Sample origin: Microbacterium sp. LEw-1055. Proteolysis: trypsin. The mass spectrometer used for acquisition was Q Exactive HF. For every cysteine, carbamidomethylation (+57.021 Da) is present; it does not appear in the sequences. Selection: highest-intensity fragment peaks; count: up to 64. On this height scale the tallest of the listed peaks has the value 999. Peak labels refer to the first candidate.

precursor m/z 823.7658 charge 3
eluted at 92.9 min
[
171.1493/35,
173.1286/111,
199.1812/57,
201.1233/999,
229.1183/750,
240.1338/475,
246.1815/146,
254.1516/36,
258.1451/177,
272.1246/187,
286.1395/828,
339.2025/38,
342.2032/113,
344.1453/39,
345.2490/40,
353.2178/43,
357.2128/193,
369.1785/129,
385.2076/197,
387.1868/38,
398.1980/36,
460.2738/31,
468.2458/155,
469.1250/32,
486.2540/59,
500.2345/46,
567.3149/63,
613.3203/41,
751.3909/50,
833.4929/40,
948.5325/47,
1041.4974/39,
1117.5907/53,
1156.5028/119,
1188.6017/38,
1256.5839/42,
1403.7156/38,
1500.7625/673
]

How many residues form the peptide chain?
Length: 25 residues.

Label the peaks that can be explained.
y2 246.1815 | y3 345.2490 | y3^2 173.1286 | y4 460.2738 | y10 1117.5907 | y14 1403.7156 | y15 1500.7625 | b2 229.1183 | b3 286.1395 | b4 385.2076 | b5 500.2345 | b6 613.3203 | a2 201.1233 | a3 258.1451 | a4 357.2128 | internal-GVD 272.1246 | internal-DLGT 387.1868

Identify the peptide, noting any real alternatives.
DLGVDLGTVVPSGAAGEVTRDDVVK
Confidence: confident, 99%
Could also be: -